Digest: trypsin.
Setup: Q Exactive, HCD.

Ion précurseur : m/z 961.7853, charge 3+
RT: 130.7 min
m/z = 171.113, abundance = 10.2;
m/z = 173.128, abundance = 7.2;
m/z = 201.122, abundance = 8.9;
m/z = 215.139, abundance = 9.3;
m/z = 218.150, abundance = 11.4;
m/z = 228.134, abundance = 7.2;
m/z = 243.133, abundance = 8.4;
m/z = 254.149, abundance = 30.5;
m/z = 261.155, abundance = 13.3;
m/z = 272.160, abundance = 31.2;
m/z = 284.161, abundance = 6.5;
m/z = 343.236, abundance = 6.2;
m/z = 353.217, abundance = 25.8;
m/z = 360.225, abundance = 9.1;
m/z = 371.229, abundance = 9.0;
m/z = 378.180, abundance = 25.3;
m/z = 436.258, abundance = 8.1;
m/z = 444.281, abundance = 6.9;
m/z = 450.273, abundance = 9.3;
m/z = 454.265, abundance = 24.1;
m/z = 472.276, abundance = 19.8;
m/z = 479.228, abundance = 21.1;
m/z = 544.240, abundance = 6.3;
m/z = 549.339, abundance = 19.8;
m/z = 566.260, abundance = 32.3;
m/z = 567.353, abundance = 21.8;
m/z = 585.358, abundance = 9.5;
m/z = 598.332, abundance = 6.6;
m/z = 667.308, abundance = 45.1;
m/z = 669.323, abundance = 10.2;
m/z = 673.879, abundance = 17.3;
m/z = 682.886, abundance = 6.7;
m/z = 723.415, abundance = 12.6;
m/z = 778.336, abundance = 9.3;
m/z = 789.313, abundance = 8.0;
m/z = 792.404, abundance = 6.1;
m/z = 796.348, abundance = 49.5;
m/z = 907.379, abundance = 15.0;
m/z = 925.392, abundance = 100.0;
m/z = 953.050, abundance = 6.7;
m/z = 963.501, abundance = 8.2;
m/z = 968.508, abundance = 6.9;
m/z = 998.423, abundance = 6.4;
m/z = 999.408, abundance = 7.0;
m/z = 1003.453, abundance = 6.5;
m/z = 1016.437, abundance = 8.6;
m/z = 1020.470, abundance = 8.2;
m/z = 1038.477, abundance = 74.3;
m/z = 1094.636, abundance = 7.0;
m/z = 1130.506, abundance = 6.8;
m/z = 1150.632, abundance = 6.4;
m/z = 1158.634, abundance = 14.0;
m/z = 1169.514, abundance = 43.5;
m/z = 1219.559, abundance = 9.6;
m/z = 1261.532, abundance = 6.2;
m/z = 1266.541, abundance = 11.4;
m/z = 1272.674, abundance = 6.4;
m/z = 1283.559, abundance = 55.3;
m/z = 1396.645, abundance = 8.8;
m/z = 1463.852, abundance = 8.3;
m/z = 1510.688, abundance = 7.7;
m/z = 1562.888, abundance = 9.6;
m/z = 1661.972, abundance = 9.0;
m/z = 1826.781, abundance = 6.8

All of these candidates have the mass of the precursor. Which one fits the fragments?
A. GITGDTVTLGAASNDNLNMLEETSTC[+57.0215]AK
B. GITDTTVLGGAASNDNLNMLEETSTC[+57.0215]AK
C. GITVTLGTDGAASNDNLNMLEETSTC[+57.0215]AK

Option C.

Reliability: 99%
Labelled peaks: 218.150 [y2 +AK] | 378.180 [y3 +C[+57.0215]] | 479.228 [y4 +T] | 566.260 [y5 +S] | 667.308 [y6 +T] | 796.348 [y7 +E] | 925.392 [y8 +E] | 1038.477 [y9 +L] | 1169.514 [y10 +M] | 1283.559 [y11 +N] | 1396.645 [y12 +L] | 1510.688 [y13 +N] | 1826.781 [y16 +SND] | 171.113 [b2 +GI] | 272.160 [b3 +T] | 371.229 [b4 +V] | 472.276 [b5 +T] | 585.358 [b6 +L] | 201.122 [y2-NH3] | 778.336 [y7-H2O] | 907.379 [y8-H2O] | 1020.470 [y9-H2O] | 1266.541 [y11-NH3] | 254.149 [b3-H2O] | 353.217 [b4-H2O] | 454.265 [b5-H2O] | 567.353 [b6-H2O] | 968.508 [b11-H2O] | 343.236 [a4] | 444.281 [a5] | 215.139 [int IT] | 228.134 [int NL] | 243.133 [int LE]